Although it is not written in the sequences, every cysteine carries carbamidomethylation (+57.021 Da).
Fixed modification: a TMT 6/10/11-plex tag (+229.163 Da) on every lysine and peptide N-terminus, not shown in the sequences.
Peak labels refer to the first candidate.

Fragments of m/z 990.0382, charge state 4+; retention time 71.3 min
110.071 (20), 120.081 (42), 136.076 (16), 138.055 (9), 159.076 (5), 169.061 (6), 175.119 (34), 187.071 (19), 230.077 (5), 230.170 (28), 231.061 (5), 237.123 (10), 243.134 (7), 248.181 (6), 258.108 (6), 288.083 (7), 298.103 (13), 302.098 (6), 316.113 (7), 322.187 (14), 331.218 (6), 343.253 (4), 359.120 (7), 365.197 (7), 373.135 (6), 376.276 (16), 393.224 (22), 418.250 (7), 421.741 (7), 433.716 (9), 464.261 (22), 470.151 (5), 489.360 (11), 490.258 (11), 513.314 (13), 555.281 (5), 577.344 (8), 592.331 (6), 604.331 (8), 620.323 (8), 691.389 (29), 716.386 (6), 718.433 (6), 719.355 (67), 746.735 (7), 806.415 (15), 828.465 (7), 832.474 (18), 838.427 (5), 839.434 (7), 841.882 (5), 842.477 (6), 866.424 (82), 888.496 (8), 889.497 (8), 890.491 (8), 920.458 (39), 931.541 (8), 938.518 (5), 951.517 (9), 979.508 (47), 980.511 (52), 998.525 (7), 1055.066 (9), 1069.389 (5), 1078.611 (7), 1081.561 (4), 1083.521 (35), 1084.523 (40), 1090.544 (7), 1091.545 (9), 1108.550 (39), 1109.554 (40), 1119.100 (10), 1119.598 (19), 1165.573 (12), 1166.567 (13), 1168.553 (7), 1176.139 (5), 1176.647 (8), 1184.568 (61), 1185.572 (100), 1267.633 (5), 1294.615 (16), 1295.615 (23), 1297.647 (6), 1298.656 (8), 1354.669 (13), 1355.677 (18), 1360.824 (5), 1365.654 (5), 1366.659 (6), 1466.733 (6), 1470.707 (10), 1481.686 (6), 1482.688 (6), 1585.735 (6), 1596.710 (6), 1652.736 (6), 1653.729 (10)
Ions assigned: 376.28 = y1, 489.36 = y2, 718.43 = y4, 832.47 = y5, 931.54 = y6, 1078.61 = y7, 592.33 = b3, 365.20 = b4++, 842.48 = b5, 421.74 = b5++, 890.49 = b13++, 998.53 = b15++, 1055.07 = b16++, 1119.10 = b17++, 110.07 = imm. H, 120.08 = imm. F, 230.17 = tag ion, 1119.60 = b17++ 13C
Best hit: SFQHLLQTLNRPDSELQLSTGNGLFVNNDLK [0.90]
Mods: only the fixed ones
Calculated monoisotopic mass: 3956.1162 Da
Explained intensity: 16%
Order not shown by the fragments: S1-Q3, L6-D13, S14-E15, L18-L24, N28-D29

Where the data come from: This one is from Mus musculus. The sample: strain: C57BL/6N; sex: male and female mixed in TMT set. Protease for the digest: trypsin. Instrument used: Orbitrap Exploris 240. Fragmentation used: HCD.